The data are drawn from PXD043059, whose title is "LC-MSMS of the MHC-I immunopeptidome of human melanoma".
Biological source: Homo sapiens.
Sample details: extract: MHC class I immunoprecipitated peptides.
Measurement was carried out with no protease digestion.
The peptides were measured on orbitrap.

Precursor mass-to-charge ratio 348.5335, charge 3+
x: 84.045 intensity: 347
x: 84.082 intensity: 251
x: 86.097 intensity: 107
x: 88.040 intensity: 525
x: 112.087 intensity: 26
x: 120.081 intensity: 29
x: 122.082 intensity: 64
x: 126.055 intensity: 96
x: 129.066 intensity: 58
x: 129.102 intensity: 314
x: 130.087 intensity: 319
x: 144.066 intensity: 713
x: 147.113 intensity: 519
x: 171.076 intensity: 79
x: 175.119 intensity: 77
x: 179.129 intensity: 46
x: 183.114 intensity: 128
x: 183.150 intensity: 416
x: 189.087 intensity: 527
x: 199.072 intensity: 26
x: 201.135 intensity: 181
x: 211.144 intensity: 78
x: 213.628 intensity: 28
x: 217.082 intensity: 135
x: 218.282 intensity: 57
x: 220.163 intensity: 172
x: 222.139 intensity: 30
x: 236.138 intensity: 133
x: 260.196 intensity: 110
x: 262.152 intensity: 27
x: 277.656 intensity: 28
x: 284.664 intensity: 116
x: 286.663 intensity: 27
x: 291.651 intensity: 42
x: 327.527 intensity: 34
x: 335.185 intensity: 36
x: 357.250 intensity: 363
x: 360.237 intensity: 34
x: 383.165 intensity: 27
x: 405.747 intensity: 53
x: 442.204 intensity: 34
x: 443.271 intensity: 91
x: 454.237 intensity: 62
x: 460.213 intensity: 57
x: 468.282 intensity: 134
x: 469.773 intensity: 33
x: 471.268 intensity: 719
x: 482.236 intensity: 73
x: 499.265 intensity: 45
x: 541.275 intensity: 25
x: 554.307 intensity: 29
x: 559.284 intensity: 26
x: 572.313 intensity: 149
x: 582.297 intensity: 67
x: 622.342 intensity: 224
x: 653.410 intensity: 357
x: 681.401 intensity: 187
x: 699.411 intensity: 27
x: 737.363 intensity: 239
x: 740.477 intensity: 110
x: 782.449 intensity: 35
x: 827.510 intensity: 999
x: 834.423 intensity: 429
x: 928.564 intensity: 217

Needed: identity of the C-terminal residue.
Lysine, symbol K.

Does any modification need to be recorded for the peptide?
No modifications to list.

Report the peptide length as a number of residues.
Residue count: 9.

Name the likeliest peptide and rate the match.
DTSRVQPIK, probability 0.99

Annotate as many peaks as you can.
84.045: imm Q-NH3; 84.082: imm K-NH3; 86.097: imm L/I; 88.040: a1; 112.087: imm R-NH3; 129.102: y1-H2O; 130.087: y1-NH3; 147.113: y1; 179.129: y3 2+; 183.150: internal PI-CO; 189.087: a2; 199.072: b2-H2O; 211.144: internal PI; 217.082: b2; 260.196: y2; 357.250: y3; 405.747: y7-NH3 2+; 442.204: b4-H2O; 460.213: b4; 468.282: y4-NH3; 471.268: internal SRVQ; 541.275: b5-H2O; 559.284: b5; 740.477: y6; 827.510: y7; 928.564: y8